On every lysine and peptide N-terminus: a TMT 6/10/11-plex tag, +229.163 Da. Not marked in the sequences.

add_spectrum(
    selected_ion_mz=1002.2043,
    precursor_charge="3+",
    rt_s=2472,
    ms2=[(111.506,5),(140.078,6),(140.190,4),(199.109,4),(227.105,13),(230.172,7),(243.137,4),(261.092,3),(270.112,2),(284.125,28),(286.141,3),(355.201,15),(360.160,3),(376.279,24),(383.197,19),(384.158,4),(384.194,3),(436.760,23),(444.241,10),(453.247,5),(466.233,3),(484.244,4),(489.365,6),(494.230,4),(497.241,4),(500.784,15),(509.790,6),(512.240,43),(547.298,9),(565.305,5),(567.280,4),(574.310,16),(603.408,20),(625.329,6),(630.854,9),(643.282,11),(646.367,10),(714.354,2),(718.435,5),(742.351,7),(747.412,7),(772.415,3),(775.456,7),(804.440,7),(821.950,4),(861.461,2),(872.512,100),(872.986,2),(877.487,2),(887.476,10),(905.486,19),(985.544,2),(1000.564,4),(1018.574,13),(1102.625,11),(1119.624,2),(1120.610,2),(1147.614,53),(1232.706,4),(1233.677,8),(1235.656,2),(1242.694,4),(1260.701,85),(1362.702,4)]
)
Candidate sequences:
1. TTDVTGTIELPEGVEMVMPGDNIK	0.99
Modified residues: only the fixed ones | Mass error: +12.0 ppm | Matched intensity: 79% | Backbone bonds with an ion: 16 of 23 | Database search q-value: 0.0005 | Observed mass: 3003.591 Da | Order not fixed by the main ion series: T1-D3, P11-V14, E15-M16, V17-M18
Ions assigned: 872.512 [y6+] | 1260.701 [b10+] | 1147.614 [b9+] | 512.240 [int PEGVE] | 284.125 [int PEG] | 376.279 [y1+] | 436.760 [y6++] | 603.408 [y3+] | 383.197 [int PEGV] | 905.486 [b7+] | 1018.574 [b8+] | 227.105 [int PE] | 643.282 [int PEGVEM] | 1102.625 [y8+] | 887.476 [b7-H2O+] | 646.367 [b4+] | 547.298 [b3+] | 775.456 [y5+] | 747.412 [b5+] | 804.440 [b6+] | 230.172 [whole tag] | 489.365 [y2+] | 718.435 [y4+] | 1000.564 [b8-H2O+] | 1362.702 [y10+] | 1242.694 [b10-H2O+] | 199.109 [int PE-CO] | 243.137 [int IE] | 384.158 [int PGDN] | 497.241 [int PGDNI] | 1232.706 [a10+] | 261.092 [int EM] | 286.141 [int EGV] | 360.160 [int VEM] | 985.544 [y7-H2O+] | 1119.624 [a9+] | 877.487 [a7+] | 270.112 [int PGD]

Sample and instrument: Protease: trypsin. Fragmented by HCD.